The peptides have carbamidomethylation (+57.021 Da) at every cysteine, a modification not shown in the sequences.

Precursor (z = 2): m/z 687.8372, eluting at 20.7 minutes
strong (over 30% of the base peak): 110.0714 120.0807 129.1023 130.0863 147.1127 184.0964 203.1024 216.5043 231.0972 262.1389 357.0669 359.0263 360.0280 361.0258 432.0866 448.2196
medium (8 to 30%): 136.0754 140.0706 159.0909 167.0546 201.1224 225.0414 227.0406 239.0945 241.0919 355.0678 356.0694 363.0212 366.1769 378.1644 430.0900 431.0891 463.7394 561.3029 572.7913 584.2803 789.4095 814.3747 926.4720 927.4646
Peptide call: TEFAHK(succ)IWDK 99%
PTMs: succinylation on K6
Calculated mass: 1373.6616 Da
Explained intensity: 54%
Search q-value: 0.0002
Observed mass: 1373.660 Da
Fragment annotation:
147.1127	y1
262.1389	y2
448.2196	y3
561.3029	y4
789.4095	y5
926.4720	y6
463.7394	y6^2
572.7913	y8^2
231.0972	b2
378.1644	b3
814.3747	b6
927.4646	b7
129.1023	y1-18
130.0863	y1-17
203.1024	a2
366.1769	int(HK(succ))
584.2803	int(FAHK(succ))
110.0714	Imm-H
120.0807	Imm-F
159.0909	Imm-W

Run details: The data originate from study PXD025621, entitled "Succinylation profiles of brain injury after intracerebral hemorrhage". The sample analysed here came from Mus musculus. Experimental condition: strain: C57BL/6; material: brain tissue; treatment: sham (saline injection); time: 3 days after surgery; extract: succinyllysine-enriched peptides. Enzymatic digestion was performed using trypsin. MS2 spectra: HCD, acquired on Q Exactive HF.